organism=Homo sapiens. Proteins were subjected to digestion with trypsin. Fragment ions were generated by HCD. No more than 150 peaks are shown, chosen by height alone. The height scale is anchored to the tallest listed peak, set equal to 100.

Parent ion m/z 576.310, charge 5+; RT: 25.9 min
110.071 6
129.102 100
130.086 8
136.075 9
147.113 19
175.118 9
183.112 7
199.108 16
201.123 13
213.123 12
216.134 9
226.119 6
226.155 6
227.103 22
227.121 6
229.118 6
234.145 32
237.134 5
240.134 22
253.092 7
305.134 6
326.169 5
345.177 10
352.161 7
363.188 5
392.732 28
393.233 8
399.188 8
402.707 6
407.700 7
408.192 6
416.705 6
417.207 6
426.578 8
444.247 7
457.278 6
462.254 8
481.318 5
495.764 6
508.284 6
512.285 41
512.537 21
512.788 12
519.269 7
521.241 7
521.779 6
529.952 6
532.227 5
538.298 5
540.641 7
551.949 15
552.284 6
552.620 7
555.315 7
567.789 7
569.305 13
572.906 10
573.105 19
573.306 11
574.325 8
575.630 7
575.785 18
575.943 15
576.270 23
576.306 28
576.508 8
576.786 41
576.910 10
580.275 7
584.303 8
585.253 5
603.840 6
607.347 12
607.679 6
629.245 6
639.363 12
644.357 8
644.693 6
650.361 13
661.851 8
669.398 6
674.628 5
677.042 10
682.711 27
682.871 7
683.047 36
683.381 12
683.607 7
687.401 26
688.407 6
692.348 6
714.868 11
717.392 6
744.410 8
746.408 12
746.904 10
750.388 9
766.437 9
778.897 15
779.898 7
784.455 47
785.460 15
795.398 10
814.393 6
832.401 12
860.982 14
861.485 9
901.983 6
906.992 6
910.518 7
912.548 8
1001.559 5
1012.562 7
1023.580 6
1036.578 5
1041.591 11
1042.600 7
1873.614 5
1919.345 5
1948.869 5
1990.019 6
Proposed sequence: KESKEETPEVTKVN[Deamidated]HVEKPPKVESK - 99%
Modifications: deamidation on N14 | Matched intensity: 59% | Bonds covered: 16 of 24 | Organism: Homo sapiens | Residues whose order the peaks leave open: K1-S3, K4-T7, V13-N14, H15-V16, P20-K21
Peaks accounted for: 147.113 -> y1; 234.145 -> y2; 363.188 -> y3; 462.254 -> y4; 687.401 -> y6; 784.455 -> y7; 392.732 -> y7 2+; 912.548 -> y8; 1041.591 -> y9; 639.363 -> y11 2+; 426.578 -> y11 3+; 746.408 -> y13 2+; 540.641 -> y14 3+; 860.982 -> y15 2+; 574.325 -> y15 3+; 910.518 -> y16 2+; 607.347 -> y16 3+; 650.361 -> y17 3+; 682.711 -> y18 3+; 345.177 -> b3; 832.401 -> b7; 416.705 -> b7 2+; 129.102 -> y1-H2O; 130.086 -> y1-NH3; 216.134 -> y2-H2O; 444.247 -> y4-H2O; 669.398 -> y6-H2O; 766.437 -> y7-H2O; 240.134 -> b2-H2O; 584.303 -> b5-H2O; 814.393 -> b7-H2O; 407.700 -> b7-H2O 2+; 408.192 -> b7-NH3 2+; 521.241 -> b9-NH3 2+; 572.906 -> precursor-NH3 5+; 576.306 -> precursor 5+; 183.112 -> VT-H2O internal; 199.108 -> TP internal; 201.123 -> VT internal; 226.155 -> KP internal; 227.103 -> PE internal; 229.118 -> EV internal; 237.134 -> HV internal; 253.092 -> N[Deamidated]H internal; 326.169 -> PEV internal; 352.161 -> VN[Deamidated]H internal; 555.315 -> PEVTK internal; 110.071 -> imm H; 393.233 -> y7 2+ M+1; 573.105 -> precursor-NH3 5+ M+1; 573.306 -> precursor-NH3 5+ M+2; 576.508 -> precursor 5+ M+1; 607.679 -> y16 3+ M+1; 683.047 -> y18 3+ M+1; 683.381 -> y18 3+ M+2; 688.407 -> y6 M+1; 746.904 -> y13 2+ M+1; 785.460 -> y7 M+1; 861.485 -> y15 2+ M+1; 1042.600 -> y9 M+1